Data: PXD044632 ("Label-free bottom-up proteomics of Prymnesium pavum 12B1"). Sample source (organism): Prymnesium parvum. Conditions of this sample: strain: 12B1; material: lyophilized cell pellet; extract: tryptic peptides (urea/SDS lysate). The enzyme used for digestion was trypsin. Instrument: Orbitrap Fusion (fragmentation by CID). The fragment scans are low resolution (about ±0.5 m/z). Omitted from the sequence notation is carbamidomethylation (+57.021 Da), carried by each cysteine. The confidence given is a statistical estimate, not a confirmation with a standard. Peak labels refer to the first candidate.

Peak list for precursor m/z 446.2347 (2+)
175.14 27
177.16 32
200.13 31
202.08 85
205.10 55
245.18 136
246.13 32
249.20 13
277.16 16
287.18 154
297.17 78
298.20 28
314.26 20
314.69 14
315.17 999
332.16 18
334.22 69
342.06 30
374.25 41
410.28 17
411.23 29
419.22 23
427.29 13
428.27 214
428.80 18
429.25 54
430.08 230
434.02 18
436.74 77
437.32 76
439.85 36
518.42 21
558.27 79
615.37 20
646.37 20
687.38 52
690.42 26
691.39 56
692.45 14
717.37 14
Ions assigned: [(175.14, "y1 +R"), (246.13, "y2 +A"), (374.25, "y3 +Q"), (558.27, "y5 +IA"), (687.38, "y6 +E"), (205.10, "b2 +GF"), (334.22, "b3 +E"), (646.37, "b6 +IAQ"), (717.37, "b7 +A"), (428.27, "y4-NH3"), (177.16, "a2"), (419.22, "a4"), (437.32, "prec-H2O++")]
What it could be:
1. GFEIAQAR (confidence 98%)
Mods: none
Monoisotopic mass: 890.4610 Da
Matched intensity: 25%
Backbone bonds with an ion: 5 of 7
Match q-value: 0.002
Species: Prymnesium parvum
Precursor neutral mass: 890.455 Da